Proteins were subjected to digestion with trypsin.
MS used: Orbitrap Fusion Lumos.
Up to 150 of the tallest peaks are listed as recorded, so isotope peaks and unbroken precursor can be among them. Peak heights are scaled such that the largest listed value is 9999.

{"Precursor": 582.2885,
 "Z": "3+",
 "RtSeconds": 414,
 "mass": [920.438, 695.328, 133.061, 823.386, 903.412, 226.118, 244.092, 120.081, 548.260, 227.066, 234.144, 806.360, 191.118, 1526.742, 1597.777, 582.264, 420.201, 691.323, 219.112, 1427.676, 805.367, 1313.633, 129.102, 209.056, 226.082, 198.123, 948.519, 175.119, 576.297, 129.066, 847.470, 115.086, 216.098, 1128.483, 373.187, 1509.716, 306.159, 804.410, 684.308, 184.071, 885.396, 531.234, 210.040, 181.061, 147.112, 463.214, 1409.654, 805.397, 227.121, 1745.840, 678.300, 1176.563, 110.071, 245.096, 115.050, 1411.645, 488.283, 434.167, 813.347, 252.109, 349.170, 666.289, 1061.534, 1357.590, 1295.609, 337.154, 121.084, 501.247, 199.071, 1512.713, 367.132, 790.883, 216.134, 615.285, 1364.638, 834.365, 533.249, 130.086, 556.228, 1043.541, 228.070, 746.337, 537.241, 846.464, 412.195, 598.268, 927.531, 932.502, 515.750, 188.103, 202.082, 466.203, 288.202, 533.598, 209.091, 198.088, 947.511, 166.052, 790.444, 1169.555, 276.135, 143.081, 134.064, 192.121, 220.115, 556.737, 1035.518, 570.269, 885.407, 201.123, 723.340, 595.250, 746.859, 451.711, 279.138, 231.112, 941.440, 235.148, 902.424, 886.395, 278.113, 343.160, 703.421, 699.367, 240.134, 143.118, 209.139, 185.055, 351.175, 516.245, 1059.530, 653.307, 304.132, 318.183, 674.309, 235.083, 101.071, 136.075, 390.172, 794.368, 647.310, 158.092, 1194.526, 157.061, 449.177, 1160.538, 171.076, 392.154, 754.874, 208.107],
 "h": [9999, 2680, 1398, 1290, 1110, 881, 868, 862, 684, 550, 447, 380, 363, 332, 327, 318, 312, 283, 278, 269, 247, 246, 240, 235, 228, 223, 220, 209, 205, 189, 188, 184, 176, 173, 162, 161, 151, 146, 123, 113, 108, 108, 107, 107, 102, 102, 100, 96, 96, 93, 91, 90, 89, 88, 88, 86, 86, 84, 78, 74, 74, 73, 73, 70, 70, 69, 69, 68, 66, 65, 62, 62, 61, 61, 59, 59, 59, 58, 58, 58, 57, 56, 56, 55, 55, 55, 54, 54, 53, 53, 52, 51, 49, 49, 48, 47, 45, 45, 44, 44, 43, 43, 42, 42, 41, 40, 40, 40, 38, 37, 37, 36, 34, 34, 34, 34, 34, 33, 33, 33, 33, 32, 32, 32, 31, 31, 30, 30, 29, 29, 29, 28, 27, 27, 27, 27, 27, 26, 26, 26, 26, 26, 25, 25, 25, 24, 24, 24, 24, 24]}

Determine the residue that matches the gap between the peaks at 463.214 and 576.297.
Difference 113.083, in line with leucine or isoleucine (L/I) (residue mass 113.084).

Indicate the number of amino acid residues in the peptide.
The peptide is 15 residues long.

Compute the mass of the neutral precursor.
The neutral mass is 1743.844 Da, from (m/z − 1.00728) × 3.

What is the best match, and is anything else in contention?
FAVNHDEKLDLNDSK
Confidence: 0.99

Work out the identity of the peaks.
110.071 H immonium | 120.081 F immonium | 121.084 F immonium iso1 | 129.102 y1-H2O | 130.086 y1-NH3 | 147.112 y1 | 191.118 a2 | 192.121 a2 iso1 | 216.134 y2-H2O | 219.112 b2 | 220.115 b2 iso1 | 234.144 y2 | 235.148 y2 iso1 | 318.183 b3 | 349.170 y3 | 463.214 y4 | 576.297 y5 | 684.308 b6 | 691.323 y6 | 754.874 y13-H2O++ | 804.410 y7 | 813.347 b7 | 932.502 y8 | 941.440 b8 | 1043.541 y9-H2O | 1169.555 b10 | 1176.563 y10 | 1295.609 y11-H2O | 1313.633 y11 | 1409.654 y12-H2O | 1427.676 y12 | 1509.716 y13-NH3 | 1526.742 y13 | 1597.777 y14

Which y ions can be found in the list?
y1, y2, y3, y4, y5, y6, y7, y8, y10, y11, y12, y13 and y14.